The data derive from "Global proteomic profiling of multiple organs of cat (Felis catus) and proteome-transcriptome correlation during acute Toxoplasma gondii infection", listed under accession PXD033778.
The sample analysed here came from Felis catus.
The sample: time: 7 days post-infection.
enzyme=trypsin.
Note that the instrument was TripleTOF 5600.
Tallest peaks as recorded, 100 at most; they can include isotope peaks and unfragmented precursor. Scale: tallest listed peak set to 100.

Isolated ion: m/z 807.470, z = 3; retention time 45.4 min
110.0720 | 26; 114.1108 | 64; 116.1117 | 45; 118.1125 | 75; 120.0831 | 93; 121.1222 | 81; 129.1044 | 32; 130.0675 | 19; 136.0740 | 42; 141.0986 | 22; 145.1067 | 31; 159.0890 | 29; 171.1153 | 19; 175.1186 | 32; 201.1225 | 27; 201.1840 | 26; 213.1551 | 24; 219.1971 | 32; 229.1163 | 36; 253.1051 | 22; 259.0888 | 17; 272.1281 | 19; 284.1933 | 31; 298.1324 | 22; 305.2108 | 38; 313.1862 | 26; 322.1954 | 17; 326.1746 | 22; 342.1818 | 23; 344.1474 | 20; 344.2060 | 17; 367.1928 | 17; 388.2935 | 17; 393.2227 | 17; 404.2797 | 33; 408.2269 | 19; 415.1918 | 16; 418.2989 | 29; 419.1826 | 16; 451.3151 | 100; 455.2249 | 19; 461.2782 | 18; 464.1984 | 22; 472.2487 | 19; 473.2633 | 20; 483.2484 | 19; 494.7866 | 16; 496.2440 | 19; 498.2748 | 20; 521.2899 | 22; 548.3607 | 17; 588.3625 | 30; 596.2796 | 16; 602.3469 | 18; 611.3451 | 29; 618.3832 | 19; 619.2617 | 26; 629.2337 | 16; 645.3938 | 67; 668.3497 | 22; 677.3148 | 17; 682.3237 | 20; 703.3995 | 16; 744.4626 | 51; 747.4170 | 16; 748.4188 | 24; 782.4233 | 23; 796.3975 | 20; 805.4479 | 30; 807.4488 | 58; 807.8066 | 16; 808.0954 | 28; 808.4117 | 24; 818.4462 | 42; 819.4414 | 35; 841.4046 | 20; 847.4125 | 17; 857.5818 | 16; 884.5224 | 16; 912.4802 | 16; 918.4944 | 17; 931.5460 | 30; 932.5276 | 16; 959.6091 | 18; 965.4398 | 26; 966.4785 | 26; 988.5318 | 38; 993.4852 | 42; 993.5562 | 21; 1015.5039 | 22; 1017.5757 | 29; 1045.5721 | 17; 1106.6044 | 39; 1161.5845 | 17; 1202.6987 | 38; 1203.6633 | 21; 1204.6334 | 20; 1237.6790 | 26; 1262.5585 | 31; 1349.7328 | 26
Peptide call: [iTRAQ8plex]-VDVEALGVDFLTIVGHK[iTRAQ8plex]
Match probability: 0.99
Also possible: -
Mods: an iTRAQ 8-plex tag on the N-terminus and an iTRAQ 8-plex tag on K17
Chemical formula: C97[13C]14H182N26[15N]2O31
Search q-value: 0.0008
Precursor neutral mass: 2419.388 Da
Fragment ions:
mz,ion
110.07,Imm-H
114.11,tag reporter
116.11,tag reporter
118.11,tag reporter
121.12,tag reporter
305.21,intact tag
404.28,b(1)
451.32,y(1)
618.38,b(3)
645.39,y(3)
744.46,y(4)
747.42,b(4)
818.45,b(5)
931.55,b(6)
1349.73,b(10)